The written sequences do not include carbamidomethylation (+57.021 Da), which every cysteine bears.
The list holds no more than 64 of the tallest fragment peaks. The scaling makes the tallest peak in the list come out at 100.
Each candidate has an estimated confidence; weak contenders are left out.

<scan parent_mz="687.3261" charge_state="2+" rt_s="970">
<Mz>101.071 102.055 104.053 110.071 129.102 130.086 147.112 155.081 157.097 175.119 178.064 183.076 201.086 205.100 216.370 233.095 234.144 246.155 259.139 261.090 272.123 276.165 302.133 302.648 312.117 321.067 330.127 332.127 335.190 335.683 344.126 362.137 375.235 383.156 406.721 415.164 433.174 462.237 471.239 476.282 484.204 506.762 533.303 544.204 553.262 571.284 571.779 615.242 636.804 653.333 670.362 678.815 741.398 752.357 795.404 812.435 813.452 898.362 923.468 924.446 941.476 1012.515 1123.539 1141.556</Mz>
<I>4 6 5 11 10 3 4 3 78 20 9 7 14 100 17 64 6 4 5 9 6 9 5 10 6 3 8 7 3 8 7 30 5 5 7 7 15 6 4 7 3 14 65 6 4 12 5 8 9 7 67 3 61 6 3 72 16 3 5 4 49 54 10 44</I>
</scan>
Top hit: TMEAEAAHGTVTR
Match confidence: 99%
Lower-ranked matches: none
Mods: none | Chemical formula: C55H92N18O21S | Matched intensity: 81% | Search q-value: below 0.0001 | Protein match: Isocitrate dehydrogenase [NADP] (EmuJ_001068500, A0A068YDW6) | Protein's organism: Echinococcus multilocularis | Precursor neutral mass: 1372.638 Da | Order not shown by the fragments: none
Explained peaks:
- 102.055: imm. E
- 104.053: imm. M
- 110.071: imm. H
- 175.119: y(1)
- 183.076: EA-H2O internal
- 201.086: EA internal
- 205.100: a(2)
- 233.095: b(2)
- 259.139: y(2)-NH3
- 261.090: ME internal
- 272.123: AEA internal
- 276.165: y(2)
- 312.117: EAE-H2O internal
- 330.127: EAE internal
- 332.127: MEA internal
- 335.683: y(6) 2+
- 344.126: b(3)-H2O
- 362.137: b(3)
- 375.235: y(3)
- 406.721: y(8) 2+
- 415.164: b(4)-H2O
- 433.174: b(4)
- 462.237: y(9)-H2O 2+
- 471.239: y(9) 2+
- 476.282: y(4)
- 506.762: y(10) 2+
- 533.303: y(5)
- 544.204: b(5)-H2O
- 571.284: y(11) 2+
- 615.242: b(6)-H2O
- 636.804: y(12) 2+
- 653.333: y(6)-NH3
- 670.362: y(6)
- 678.815: precursor-NH3 2+
- 741.398: y(7)
- 795.404: y(8)-NH3
- 812.435: y(8)
- 898.362: b(9)
- 923.468: y(9)-H2O
- 924.446: y(9)-NH3
- 941.476: y(9)
- 1012.515: y(10)
- 1123.539: y(11)-H2O
- 1141.556: y(11)

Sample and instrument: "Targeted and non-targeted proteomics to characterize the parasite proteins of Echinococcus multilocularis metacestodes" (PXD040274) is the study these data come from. The sample originates from Echinococcus multilocularis. Recorded for this sample: material: metacestode vesicle tissue; method: nanoLC C18, Q Exactive, data-dependent label-free. Cleavage enzyme: trypsin. Precursors were fragmented using HCD.